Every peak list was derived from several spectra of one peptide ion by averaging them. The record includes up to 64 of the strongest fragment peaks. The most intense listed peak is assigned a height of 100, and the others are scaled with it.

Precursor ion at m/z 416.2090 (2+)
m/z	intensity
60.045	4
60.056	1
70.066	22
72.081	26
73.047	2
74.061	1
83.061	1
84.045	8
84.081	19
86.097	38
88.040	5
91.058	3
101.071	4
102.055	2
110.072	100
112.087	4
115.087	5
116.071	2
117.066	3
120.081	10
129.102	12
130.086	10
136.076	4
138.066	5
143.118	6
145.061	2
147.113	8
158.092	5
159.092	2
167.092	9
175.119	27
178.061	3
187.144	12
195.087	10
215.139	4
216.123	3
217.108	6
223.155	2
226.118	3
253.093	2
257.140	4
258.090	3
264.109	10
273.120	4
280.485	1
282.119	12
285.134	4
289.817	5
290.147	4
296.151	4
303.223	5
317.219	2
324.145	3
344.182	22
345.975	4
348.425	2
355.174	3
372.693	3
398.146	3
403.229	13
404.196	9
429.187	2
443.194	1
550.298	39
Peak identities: y1 +R (175.119); y2 +D (290.147); y3 +L (403.229); y4 +F (550.298); y5²⁺ +H (344.182); y6²⁺ +G (372.693); b2 +SG (145.061); b3 +H (282.119); b4 +F (429.187); y1-NH3 (158.092); y2-NH3 (273.120); b3-H2O (264.109); a1 (60.045); a2 (117.066); int(GH-CO) (167.092); int(GH) (195.087); int(HF-CO) (257.140); int(HF) (285.134); immonium L/I (86.097); immonium D (88.040); immonium H (110.072); immonium R-NH3 (112.087); immonium F (120.081)
Best hit: SGHFLDR
Confidence in the match: 99%
PTMs: none; Elemental formula: C36H54N12O11; Intensity explained: 60%; Backbone bonds with an ion: 6 of 6; Protein match: Glutathione/L-cysteine transport system ATP-binding/permease protein CydD (cydD, P29018); Taxon: Escherichia coli

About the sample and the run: The specimen is from Escherichia coli. Fragmentation | HCD.